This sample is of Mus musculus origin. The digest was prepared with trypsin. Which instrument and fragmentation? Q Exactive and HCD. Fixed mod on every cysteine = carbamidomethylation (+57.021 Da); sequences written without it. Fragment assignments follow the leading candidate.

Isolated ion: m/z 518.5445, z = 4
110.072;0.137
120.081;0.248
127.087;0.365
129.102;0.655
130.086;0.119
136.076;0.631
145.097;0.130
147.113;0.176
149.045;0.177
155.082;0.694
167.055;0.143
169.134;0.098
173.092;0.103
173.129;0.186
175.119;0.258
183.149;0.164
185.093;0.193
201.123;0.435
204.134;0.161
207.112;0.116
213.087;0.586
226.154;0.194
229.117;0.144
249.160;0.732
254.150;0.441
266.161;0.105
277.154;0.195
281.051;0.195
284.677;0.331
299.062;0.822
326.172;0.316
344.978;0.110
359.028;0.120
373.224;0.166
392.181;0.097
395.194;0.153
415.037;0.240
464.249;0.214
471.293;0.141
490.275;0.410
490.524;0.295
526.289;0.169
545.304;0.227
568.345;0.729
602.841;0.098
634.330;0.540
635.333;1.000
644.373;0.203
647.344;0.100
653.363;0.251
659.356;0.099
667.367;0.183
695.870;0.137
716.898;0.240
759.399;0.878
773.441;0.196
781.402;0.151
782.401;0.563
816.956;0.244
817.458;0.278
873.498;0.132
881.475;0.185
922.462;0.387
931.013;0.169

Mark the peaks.
110.072 → imm(H)
129.102 → y1-H2O
130.086 → y1-NH3
147.113 → y1
183.149 → a2
204.134 → y2
284.677 → y6^2+
326.172 → b3
471.293 → y5
490.275 → y18^4+
490.524 → y18^4+ isotope
526.289 → b5
568.345 → y6
602.841 → y11^2+
653.363 → y18^3+
667.367 → y12^2+
716.898 → y13^2+
773.441 → y14^2+
816.956 → y15^2+
817.458 → y15^2+ isotope
873.498 → y16^2+
931.013 → y17^2+

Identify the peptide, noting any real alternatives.
1. LPDLSLVENKEHKPGPIGK [firm, 99%]